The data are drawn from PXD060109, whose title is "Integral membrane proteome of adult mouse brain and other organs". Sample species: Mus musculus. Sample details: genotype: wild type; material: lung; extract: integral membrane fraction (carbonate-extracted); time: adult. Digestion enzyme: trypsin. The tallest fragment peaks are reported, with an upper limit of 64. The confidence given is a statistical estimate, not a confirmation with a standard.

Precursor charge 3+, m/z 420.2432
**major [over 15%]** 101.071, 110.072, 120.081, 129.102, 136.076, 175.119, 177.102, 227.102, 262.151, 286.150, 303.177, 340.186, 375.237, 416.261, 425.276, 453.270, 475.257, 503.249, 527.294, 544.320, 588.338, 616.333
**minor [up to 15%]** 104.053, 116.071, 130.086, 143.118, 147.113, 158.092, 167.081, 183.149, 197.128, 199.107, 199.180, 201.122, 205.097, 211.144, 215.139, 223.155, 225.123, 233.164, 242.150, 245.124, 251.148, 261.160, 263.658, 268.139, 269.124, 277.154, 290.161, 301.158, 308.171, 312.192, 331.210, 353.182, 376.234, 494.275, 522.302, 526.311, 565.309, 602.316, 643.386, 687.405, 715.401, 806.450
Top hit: LPEIYVQLQR [0.99]
Theoretical neutral mass: 1257.7081 Da
Error: -0.3 ppm
Intensity explained: 67%
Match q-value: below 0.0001
Species: Mus musculus
Observed mass: 1257.708 Da
Peak identities: 101.071: Q immonium | 136.076: Y immonium | 158.092: y1-NH3 | 175.119: y1 | 183.149: a2 | 199.107: int. PE-CO | 211.144: b2 | 227.102: int. PE | 242.150: int. QL | 277.154: int. IY | 286.150: y2-NH3 | 303.177: y2 | 312.192: a3 | 340.186: b3 | 416.261: y3 | 425.276: a4 | 453.270: b4 | 503.249: int. PEIY | 526.311: y4-H2O | 527.294: y4-NH3 | 544.320: y4 | 588.338: a5 | 602.316: int. PEIYV | 616.333: b5 | 643.386: y5 | 687.405: a6 | 715.401: b6 | 806.450: y6